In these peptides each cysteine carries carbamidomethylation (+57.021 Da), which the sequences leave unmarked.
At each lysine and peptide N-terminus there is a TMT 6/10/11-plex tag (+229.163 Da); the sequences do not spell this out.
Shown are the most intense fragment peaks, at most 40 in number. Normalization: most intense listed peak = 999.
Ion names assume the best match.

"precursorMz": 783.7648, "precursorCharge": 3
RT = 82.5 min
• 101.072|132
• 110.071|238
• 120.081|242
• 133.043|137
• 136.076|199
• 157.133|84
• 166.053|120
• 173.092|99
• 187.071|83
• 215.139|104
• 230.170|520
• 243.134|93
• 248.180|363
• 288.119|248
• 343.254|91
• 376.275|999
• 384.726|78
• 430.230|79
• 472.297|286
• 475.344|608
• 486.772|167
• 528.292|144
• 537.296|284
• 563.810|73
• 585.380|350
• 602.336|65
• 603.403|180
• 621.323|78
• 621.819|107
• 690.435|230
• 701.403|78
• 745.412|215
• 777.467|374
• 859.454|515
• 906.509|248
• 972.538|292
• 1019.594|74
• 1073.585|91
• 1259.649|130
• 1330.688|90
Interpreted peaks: 101.072 imm(Q) | 133.043 imm(C(cam)) | 173.092 int(TA) | 187.071 int(AD) | 215.139 int(LT) | 230.170 cleaved tag | 243.134 int(EI) | 288.119 int(TAD) | 343.254 b(1) | 376.275 y(1) | 472.297 b(2) | 475.344 y(2) | 585.380 b(3) | 603.403 y(3) | 690.435 y(4) | 745.412 b(4) | 777.467 y(5) | 859.454 b(5) | 906.509 y(6) | 972.538 b(6) | 1019.594 y(7) | 1073.585 b(7) | 1259.649 b(9) | 1330.688 b(10)
Proposed peptide: LEICNLTADALESSQVK 99%
Molecular formula: C95[13C]8H175N23[15N]2O34S; Calculated monoisotopic mass: 2348.2663 Da; Error: +2.7 ppm; Matched intensity: 72%; Bonds covered: 15 of 16; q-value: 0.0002; Source protein: Calpain-1 catalytic subunit (CAPN1, I3K5P4); Protein's organism: Oreochromis niloticus

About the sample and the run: Source species: Oreochromis niloticus niloticus. Experimental condition: fraction: 10. The digesting enzyme was trypsin. Mass spectrometer: Q Exactive. Fragmentation method: HCD.